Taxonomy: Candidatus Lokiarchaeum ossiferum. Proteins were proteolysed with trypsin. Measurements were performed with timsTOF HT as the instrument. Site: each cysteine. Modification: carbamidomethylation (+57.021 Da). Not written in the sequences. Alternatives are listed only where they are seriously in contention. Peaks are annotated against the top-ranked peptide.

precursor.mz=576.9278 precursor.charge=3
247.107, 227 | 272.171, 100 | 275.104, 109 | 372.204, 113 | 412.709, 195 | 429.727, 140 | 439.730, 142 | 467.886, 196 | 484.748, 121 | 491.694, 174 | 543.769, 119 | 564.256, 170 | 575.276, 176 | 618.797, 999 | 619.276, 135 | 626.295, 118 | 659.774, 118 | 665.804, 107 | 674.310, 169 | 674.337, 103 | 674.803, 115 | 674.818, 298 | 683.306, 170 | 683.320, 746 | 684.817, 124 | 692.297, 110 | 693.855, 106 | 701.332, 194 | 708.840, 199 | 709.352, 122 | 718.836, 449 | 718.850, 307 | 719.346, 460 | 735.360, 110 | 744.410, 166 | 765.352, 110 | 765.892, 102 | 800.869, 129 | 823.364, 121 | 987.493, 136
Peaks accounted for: 272.17 [y2 +PR]; 372.20 [y6^2]; 575.28 [y9^2 +YEN]; 618.80 [y10^2 +S]; 683.32 [y11^2 +E]; 718.84 [y12^2 +A]; 484.75 [y8-H2O^2]; 674.31 [y11-H2O^2]; 674.80 [y11-NH3^2]; 275.10 [b2-H2O]
What it could be:
  EYAESYENKDDIPR (prob. 0.90)
Modifications: none; Theoretical neutral mass: 1727.7639 Da; Matched intensity: 39%; Cleavages seen: 6 of 13; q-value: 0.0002; From protein: Elongation factor 2 (NEF87_001175, A0ABY6HN09); Order taken from the database: E1-Y2, Y6-N8, K9-I12, P13-R14